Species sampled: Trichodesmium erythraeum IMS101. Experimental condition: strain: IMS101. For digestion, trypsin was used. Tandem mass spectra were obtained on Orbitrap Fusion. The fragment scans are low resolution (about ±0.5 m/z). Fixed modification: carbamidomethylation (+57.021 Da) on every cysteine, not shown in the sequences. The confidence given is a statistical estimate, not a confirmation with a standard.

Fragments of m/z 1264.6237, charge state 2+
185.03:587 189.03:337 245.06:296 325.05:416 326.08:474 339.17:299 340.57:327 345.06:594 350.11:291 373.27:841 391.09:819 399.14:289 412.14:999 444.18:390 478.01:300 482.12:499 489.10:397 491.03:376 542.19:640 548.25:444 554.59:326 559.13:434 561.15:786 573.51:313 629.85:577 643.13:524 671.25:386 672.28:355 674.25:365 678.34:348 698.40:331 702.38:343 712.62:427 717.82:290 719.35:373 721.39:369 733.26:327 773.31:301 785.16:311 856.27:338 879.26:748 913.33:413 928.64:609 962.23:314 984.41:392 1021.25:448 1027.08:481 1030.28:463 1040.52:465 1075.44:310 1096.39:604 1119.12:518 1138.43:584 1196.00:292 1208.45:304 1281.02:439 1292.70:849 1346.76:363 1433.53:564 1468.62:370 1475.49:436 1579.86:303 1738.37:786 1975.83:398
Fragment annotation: {"y3+": 391.09, "y5+": 561.15, "y9+": 1096.39, "y11+": 1292.70, "b2+": 185.03, "b4+": 412.14, "b5+": 559.13, "y2-NH3+": 245.06, "y12-H2O++": 717.82, "b5-NH3+": 542.19}
Peptide call: SPINFTESLSCPVIFFQGLEDK 90%
Elemental formula: C115H174N26O36S
Calculated mass: 2527.2305 Da
Intensity explained: 22%
Bond coverage: 7 of 21
Source protein: Peptidase S9, prolyl oligopeptidase active site region (Tery_1371, Q115Z2)
Residues: 553-574
Species: Trichodesmium erythraeum
Precursor neutral mass: 2527.233 Da
Order not fixed by the main ion series: S1-P2, I3-N4, T6-C11, P12-V13, I14-Q17, G18-L19, E20-K22